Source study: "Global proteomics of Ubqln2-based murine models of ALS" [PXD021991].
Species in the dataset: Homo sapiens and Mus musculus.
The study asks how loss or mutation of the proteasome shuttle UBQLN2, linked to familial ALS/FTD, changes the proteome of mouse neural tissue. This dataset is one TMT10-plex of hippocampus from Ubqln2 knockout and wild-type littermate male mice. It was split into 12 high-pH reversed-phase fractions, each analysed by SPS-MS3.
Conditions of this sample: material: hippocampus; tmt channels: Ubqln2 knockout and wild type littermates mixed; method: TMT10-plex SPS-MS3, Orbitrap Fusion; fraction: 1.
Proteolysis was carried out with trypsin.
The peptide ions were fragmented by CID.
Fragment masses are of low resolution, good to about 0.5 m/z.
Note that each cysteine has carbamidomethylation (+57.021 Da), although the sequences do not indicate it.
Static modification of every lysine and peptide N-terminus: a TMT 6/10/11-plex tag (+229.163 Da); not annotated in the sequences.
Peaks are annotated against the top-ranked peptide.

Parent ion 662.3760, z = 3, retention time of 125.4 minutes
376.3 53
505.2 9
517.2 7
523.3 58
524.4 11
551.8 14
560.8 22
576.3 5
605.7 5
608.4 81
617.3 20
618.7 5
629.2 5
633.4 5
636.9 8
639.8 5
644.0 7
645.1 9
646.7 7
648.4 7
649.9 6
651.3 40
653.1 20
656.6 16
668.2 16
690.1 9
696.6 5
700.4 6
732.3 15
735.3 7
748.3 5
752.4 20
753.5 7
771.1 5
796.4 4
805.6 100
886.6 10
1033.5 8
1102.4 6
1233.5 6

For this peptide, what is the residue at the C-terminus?
K, that is, lysine.

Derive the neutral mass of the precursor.
Taking the proton mass 1.00728 off the m/z and then multiplying by 3 gives 1984.106 Da.

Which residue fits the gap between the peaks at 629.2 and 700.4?
They sit 71.2 apart, and that matches alanine (A) (residue mass 71.0).

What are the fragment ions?
| m/z | ion |
|---|---|
| 376.3 | y1 |
| 523.3 | y2 |
| 651.3 | y3 |
| 752.4 | y4 |
| 629.2 | b4 |
| 700.4 | b5 |
| 886.6 | b7 |
| 1033.5 | b8 |
| 517.2 | b8^2 |
| 560.8 | b9^2 |
| 1233.5 | b10 |
| 617.3 | b10^2 |
| 668.2 | b11^2 |
| 732.3 | b12^2 |
| 805.6 | b13^2 |
| 505.2 | y2-H2O |
| 633.4 | y3-H2O |
| 551.8 | b9-H2O^2 |
| 796.4 | b13-H2O^2 |
| 656.6 | precursor-H2O^3 |
| 524.4 | y2 iso1 |

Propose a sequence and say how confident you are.
QASLAADFSITQFK
Probability correct: 0.99

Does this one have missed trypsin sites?
Count: 0.

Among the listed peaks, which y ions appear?
y1, y2, y3 and y4.

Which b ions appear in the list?
b4, b5, b7, b8, b9, b10, b11, b12 and b13.

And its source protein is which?
Probable phospholipid-transporting ATPase IIA (ATP9A, O75110, Homo sapiens), residues 809 to 822 (not unique: other genes encoding it, 1).